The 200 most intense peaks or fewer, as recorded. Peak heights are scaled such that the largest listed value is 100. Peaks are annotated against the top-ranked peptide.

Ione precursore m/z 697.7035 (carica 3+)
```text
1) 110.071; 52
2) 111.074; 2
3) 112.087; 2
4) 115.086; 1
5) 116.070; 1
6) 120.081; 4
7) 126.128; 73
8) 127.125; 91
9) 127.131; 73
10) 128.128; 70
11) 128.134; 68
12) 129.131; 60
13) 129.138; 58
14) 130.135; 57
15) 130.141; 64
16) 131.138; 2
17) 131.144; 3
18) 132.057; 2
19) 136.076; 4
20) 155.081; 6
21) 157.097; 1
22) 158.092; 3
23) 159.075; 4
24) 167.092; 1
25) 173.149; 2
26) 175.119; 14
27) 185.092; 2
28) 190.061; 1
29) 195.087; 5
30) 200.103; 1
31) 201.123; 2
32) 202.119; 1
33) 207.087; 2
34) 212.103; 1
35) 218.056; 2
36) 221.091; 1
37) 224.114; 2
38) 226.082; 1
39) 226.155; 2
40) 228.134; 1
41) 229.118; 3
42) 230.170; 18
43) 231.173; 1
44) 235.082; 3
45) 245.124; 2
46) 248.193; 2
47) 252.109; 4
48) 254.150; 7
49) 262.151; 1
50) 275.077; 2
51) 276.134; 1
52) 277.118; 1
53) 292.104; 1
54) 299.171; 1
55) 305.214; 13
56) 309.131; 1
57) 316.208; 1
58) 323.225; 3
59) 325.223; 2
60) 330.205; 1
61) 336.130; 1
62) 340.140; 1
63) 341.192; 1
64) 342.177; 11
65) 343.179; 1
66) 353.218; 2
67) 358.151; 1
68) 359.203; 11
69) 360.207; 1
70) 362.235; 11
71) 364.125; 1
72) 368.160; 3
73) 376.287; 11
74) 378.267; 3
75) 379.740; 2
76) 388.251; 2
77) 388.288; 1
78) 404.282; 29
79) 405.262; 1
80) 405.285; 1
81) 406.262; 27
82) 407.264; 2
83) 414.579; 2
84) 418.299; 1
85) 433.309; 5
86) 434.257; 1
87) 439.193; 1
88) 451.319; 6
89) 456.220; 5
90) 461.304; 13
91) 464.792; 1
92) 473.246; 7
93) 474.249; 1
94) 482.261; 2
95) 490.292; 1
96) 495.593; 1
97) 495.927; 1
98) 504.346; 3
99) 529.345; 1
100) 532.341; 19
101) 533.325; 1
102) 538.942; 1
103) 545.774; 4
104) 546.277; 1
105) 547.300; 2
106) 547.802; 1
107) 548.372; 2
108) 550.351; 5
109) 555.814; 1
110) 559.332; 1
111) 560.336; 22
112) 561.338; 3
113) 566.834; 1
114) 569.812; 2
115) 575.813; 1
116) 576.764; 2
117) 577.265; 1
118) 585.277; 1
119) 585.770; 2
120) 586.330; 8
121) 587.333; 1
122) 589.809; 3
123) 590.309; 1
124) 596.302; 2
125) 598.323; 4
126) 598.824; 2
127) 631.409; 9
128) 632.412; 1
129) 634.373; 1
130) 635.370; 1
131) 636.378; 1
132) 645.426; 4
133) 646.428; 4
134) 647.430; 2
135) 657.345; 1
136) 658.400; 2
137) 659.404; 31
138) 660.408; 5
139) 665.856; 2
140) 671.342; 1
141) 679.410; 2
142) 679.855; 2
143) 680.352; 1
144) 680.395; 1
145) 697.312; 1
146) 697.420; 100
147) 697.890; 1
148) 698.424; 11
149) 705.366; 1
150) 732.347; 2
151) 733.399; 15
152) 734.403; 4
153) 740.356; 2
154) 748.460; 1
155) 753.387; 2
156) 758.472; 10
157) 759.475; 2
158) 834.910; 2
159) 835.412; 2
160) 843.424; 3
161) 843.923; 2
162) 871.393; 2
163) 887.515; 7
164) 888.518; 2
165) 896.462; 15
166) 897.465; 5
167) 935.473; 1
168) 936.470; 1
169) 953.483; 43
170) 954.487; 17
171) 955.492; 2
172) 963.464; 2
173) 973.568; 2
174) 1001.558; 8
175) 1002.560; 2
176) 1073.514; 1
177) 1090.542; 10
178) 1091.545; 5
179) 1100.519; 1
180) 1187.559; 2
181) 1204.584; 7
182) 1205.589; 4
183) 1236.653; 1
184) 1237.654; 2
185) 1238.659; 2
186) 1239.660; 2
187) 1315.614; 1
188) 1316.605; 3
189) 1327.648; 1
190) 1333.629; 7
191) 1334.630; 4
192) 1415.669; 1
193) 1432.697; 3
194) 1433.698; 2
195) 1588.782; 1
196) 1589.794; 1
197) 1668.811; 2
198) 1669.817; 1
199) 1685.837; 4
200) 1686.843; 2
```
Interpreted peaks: 175.119: y1, 262.151: y2, 359.203: y3, 473.246: y4, 586.330: y5, 733.399: y6, 896.462: y7, 953.483: y8, 1090.542: y9, 545.774: y9²⁺, 1204.584: y10, 1333.629: y11, 1432.697: y12, 1588.782: y14, 1685.837: y15, 843.424: y15²⁺, 406.262: b1, 560.336: b3, 659.404: b4, 758.472: b5, 887.515: b6, 1001.558: b7, 569.812: b8²⁺, 598.323: b9²⁺, 679.855: b10²⁺, 753.387: b11²⁺, 158.092: y1-NH3, 245.124: y2-NH3, 341.192: y3-H2O, 342.177: y3-NH3, 456.220: y4-NH3, 935.473: y8-H2O, 1073.514: y9-NH3, 1187.559: y10-NH3, 1315.614: y11-H2O, 1316.605: y11-NH3, 1415.669: y12-NH3, 1668.811: y15-NH3, 834.910: y15-NH3²⁺, 589.809: b9-NH3²⁺, 671.342: b10-NH3²⁺, 378.267: a1, 532.341: a3, 631.409: a4, 973.568: a7, 155.081: internal PG, 157.097: internal GV, 167.092: internal HG-CO, 185.092: internal PS, 195.087: internal HG, 201.123: internal VE-CO, 212.103: internal NP, 221.091: internal GY, 224.114: internal NH-CO, 228.134: internal LN, 229.118: internal VE, 252.109: internal NH, 254.150: internal PGV, 309.131: internal NHG, 353.218: internal PGVV, 358.151: internal HGY, 368.160: internal GYF, 482.261: internal PGVVE, 596.302: internal PGVVEN, 110.071: imm(H), 112.087: imm(R-NH3), 120.081: imm(F), 136.076: imm(Y), 305.214: tag ion, 126.128: tag reporter, 127.125: tag reporter, 127.131: tag reporter, 128.128: tag reporter, 128.134: tag reporter, 129.131: tag reporter, 129.138: tag reporter, 130.135: tag reporter, 130.141: tag reporter, 131.138: tag reporter, 131.144: tag reporter, 111.074: imm(H) iso1, 343.179: y3-NH3 iso1, 360.207: y3 iso1, 407.264: b1 iso1, 474.249: y4 iso1, 546.277: y9²⁺ iso1, 561.338: b3 iso1, 587.333: y5 iso1, 590.309: b9-NH3²⁺ iso1, 598.824: b9²⁺ iso1, 632.412: a4 iso1, 660.408: b4 iso1, 680.352: b10²⁺ iso1, 734.403: y6 iso1, 759.475: b5 iso1, 835.412: y15-NH3²⁺ iso1, 843.923: y15²⁺ iso1, 888.518: b6 iso1, 897.465: y7 iso1, 936.470: y8-H2O iso1, 954.487: y8 iso1, 955.492: y8 iso2, 1002.560: b7 iso1, 1091.545: y9 iso1, 1205.589: y10 iso1, 1334.630: y11 iso1, 1433.698: y12 iso1, 1589.794: y14 iso1, 1669.817: y15-NH3 iso1, 1686.843: y15 iso1
Ranked matches:
1. (+304.21)-TPGVVENHGYFLNPSR (0.99)
Mods: a TMTpro tag on the N-terminus
Elemental formula: C88[13C]7H144N24[15N]2O27
Precursor mass error: +0.8 ppm
Share of listed intensity explained: 78%
Bond coverage: 15 of 15
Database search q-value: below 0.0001
Protein's organism: Homo sapiens
Residues the ladder does not order: none

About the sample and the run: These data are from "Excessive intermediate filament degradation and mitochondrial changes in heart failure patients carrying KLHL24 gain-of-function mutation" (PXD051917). The sample was taken from Homo sapiens. The protease here was trypsin. MS2 spectra: HCD, acquired on Orbitrap Exploris 480.